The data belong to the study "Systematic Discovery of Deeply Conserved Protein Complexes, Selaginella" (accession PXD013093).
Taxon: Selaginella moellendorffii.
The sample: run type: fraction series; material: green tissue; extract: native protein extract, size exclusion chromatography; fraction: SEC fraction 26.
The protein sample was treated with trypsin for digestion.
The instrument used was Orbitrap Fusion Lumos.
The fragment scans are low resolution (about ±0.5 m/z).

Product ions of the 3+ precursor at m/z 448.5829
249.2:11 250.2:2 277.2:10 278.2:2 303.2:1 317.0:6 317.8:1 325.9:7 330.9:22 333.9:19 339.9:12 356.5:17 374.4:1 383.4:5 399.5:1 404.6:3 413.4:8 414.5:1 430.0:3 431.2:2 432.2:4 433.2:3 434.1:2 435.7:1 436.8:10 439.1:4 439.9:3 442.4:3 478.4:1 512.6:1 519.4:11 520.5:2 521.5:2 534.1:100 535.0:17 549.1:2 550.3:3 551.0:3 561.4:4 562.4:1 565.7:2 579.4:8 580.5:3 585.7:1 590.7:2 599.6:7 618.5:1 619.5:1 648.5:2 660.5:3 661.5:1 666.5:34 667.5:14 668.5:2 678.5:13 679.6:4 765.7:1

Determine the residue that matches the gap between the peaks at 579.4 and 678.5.
Measured gap 99.1 versus residue mass 99.1: a match to valine (V).

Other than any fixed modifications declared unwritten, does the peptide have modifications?
No, there is none to report.

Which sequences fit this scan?
- VHGLATVFSEGVK	firm

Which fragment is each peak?
277.2	b3-NH3
330.9	b7-H2O++
333.9	y6++
339.9	b7++
383.4	y7++
413.4	b8++
519.4	y5
520.5	y5 isotope
561.4	b6-H2O
562.4	b6-H2O isotope
579.4	b6
580.5	b6 isotope
599.6	b12++
660.5	b7-H2O
661.5	b7-H2O isotope
666.5	y6
667.5	y6 isotope
678.5	b7
679.6	b7 isotope

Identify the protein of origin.
Glycine cleavage system P protein (SELMODRAFT_153563, D8S913), residues 338 to 350 (not unique: other genes encoding it, 1).

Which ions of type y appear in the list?
y5, y6 and y7.